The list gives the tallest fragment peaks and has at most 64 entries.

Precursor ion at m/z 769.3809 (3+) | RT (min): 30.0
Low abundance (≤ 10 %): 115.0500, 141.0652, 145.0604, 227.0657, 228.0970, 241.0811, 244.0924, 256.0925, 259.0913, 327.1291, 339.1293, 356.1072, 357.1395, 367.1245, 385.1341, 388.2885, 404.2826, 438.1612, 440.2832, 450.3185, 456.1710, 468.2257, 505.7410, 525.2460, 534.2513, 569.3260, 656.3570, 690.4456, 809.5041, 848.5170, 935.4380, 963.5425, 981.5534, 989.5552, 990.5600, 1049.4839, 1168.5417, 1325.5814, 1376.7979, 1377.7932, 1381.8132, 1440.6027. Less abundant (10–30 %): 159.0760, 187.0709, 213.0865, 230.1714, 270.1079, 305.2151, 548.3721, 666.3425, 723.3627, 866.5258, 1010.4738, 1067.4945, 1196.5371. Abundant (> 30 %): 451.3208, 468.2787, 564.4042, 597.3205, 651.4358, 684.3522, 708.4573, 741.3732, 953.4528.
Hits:
#1 [+304.2071]-YESGPDGGEEDGTGSLK[+304.2071]: very high
Modifications: a TMTpro tag on the N-terminus and a TMTpro tag on K17; Error: +0.1 ppm; Bonds covered: 15 of 16; Protein: Isoform N of Kinesin light chain 1 (KLC1, Q07866-6); Species: Homo sapiens; Observed mass: 2305.121 Da; Residues the ladder does not order: P5-D6
What each peak is: int(GG) at 115.05; int(GT-H2O) at 141.07; int(SG) at 145.06; int(GT) at 159.08; int(GE) at 187.07; int(PD) at 213.09; int(EE-H2O) at 241.08; int(GGE) at 244.09; int(EE) at 259.09; int(GPD) at 270.11; cleaved tag at 305.22; int(GPDG) at 327.13; int(SGPD) at 357.14; a1 at 440.28; y1 at 451.32; int(PDGGE) at 456.17; b1 at 468.28; y2 at 564.40; a2 at 569.33; b2 at 597.32; y3 at 651.44; a3 at 656.36; b3-H2O at 666.34; b3 at 684.35; y4-H2O at 690.45; y4 at 708.46; b4-H2O at 723.36; b4 at 741.37; y5 at 809.50; y6-H2O at 848.52; y6 at 866.53; b6-H2O at 935.44; b6 at 953.45; y7-H2O at 963.54; y7 at 981.55; b7 at 1010.47; b8-H2O at 1049.48; b8 at 1067.49; a9 at 1168.54; b9 at 1196.54; b10 at 1325.58; b11 at 1440.60

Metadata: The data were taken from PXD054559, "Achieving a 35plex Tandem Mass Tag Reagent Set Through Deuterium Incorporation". Source species: Homo sapiens. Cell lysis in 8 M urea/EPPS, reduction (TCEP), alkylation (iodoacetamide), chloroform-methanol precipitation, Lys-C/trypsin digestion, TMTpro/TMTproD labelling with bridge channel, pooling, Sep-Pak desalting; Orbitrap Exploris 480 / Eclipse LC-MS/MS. Sample details: material: cells. Enzyme: trypsin. MS2 fragmentation method: HCD.